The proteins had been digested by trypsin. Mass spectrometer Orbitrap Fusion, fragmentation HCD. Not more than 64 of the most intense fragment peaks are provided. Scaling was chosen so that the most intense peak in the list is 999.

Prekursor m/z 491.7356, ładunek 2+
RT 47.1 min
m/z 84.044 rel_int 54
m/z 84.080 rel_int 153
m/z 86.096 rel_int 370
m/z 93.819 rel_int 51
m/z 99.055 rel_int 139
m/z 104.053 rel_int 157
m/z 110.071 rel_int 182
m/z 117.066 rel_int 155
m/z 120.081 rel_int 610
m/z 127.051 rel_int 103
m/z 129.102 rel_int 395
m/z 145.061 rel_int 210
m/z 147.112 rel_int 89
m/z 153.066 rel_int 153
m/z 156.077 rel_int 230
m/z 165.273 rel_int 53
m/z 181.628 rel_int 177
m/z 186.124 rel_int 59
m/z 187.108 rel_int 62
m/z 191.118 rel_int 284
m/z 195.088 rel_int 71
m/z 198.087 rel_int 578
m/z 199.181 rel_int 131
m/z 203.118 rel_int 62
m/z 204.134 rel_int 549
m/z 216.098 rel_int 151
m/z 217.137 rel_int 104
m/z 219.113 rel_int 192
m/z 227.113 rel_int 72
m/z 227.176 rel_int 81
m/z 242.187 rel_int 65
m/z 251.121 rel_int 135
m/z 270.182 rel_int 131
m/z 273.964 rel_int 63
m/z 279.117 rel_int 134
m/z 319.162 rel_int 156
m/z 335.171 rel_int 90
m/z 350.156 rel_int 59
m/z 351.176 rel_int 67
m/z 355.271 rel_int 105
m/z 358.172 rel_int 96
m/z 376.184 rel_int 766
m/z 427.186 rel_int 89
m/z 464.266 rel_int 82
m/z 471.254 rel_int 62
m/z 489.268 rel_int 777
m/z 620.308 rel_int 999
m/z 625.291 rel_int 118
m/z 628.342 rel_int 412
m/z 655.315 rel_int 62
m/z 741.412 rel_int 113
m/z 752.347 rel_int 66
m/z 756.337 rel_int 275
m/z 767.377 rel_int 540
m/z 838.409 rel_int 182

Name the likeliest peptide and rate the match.
GSAFMIGDGK [very strong, 99%]

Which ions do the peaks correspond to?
{"immonium K-NH3": 84.080, "immonium L/I": 86.096, "immonium M": 104.053, "a2+": 117.066, "immonium F": 120.081, "b2-H2O+": 127.051, "y1-H2O+": 129.102, "b2+": 145.061, "y1+": 147.112, "y2-H2O+": 186.124, "y2-NH3+": 187.108, "AF-CO internal": 191.118, "b3-H2O+": 198.087, "y2+": 204.134, "b3+": 216.098, "AF internal": 219.113, "FM-CO internal": 251.121, "FM internal": 279.117, "y3+": 319.162, "AFM internal": 350.156, "y4-H2O+": 358.172, "y4+": 376.184, "y5-H2O+": 471.254, "y5+": 489.268, "y6+": 620.308, "y7+": 767.377, "y8+": 838.409}

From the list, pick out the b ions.
b2 and b3.

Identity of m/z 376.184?
Assignment for m/z 376.184: y4+, i.e. the last 4 residues (GDGK), charge 1+.

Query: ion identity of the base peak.
m/z 620.308 is due to y6+, that is, the last 6 residues (MIGDGK), charge 1+.